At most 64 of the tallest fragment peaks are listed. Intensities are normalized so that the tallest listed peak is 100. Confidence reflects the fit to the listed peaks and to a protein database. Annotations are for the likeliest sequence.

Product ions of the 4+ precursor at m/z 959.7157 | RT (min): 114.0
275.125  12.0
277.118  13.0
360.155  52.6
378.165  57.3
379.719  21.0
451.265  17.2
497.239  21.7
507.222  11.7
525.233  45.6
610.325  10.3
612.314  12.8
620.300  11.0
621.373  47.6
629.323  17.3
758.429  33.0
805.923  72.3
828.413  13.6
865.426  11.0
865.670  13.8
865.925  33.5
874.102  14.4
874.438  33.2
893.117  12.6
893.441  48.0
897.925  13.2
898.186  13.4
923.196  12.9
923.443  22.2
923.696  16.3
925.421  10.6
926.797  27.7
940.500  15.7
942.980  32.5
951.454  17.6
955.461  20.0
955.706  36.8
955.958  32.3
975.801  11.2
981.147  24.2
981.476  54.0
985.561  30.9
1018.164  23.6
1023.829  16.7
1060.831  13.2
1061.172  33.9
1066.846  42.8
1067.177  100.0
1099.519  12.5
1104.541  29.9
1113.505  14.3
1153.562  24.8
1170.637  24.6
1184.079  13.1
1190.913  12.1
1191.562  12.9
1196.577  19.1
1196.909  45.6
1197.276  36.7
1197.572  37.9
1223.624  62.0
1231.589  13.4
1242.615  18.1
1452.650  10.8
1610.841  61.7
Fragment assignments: 451.265 y3 +YLR, 621.373 y5 +GI, 758.429 y6 +H, 379.719 y6++, 985.561 y9 +GGL, 1170.637 y11 +GQ, 1610.841 y15, 805.923 y15++, 942.980 y17++ +HH, 828.413 y22+++, 874.102 y23+++ +H, 893.117 y24+++ +G, 926.797 y25+++ +T, 981.147 y26+++ +Y, 1023.829 y27+++ +Q, 1066.846 y28+++ +E, 1104.541 y29+++ +I, 1153.562 y30+++ +F, 865.426 y30++++, 1196.577 y31+++ +E, 378.165 b3 +FTE, 525.233 b4 +F, 1113.505 b18++, 1184.079 y21-NH3++, 360.155 b3-H2O, 507.222 b4-H2O, 620.300 b5-H2O, 497.239 a4, 955.461 parent-NH3++++, 275.125 internal-HH, 277.118 internal-EF, 865.670 y30++++ 13C, 865.925 y30++++ 13C2, 874.438 y23+++ 13C, 955.706 parent-NH3++++ 13C, 955.958 parent-NH3++++ 13C2, 981.476 y26+++ 13C, 1067.177 y28+++ 13C, 1196.909 y31+++ 13C
Peptide matches:
1) FTEFIEQYTGHVQQQDHHPSQQGQGGLHGIYLR (prob. 0.99)
PTMs: none | Calculated mass: 3834.8251 Da | Bond coverage: 17 of 32 | Neutral mass: 3834.834 Da

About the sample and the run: Sample species: Homo sapiens. Recorded for this sample: strain: LoVo. enzyme=trypsin. Fragmentation was carried out by HCD.